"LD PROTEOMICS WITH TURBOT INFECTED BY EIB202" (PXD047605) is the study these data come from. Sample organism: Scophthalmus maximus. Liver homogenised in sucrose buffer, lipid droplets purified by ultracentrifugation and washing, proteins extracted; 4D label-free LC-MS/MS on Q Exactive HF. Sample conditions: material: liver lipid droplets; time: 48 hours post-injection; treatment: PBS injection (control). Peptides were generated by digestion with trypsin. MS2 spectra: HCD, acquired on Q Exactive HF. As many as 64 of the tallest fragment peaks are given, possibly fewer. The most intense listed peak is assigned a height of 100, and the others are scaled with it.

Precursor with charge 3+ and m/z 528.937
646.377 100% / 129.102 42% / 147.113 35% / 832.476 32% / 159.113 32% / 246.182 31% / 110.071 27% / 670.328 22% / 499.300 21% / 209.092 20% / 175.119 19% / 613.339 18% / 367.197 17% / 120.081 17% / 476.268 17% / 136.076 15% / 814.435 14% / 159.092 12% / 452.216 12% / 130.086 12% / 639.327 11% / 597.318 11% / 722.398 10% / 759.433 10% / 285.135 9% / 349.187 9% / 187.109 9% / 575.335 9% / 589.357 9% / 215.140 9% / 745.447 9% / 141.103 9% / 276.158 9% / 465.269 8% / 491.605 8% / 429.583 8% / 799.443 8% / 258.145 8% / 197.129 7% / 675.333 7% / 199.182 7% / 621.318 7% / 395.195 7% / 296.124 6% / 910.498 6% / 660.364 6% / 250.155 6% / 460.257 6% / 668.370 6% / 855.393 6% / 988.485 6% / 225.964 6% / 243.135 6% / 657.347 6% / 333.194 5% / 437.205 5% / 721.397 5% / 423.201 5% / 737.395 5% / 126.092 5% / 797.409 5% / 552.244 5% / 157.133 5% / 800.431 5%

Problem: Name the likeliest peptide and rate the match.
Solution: HFPGSLM(ox)SVNPGVAR
Chance of being right: 99%

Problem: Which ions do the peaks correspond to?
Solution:
H immonium	110.071
F immonium	120.081
y1	175.119
y5^2	250.155
GSL internal	258.145
b2	285.135
b8^2	437.205
y5	499.300
y6	613.339
b6-18	621.318
b6	639.327
b13^2	670.328
y8	799.443
Probable second peptide in the scan: EPSVGLSLEK, charge 2, m/z 529.79; its peaks: y1 147.113, y2 276.158, y5 589.357, y6 646.377, y7 745.447, y8 832.476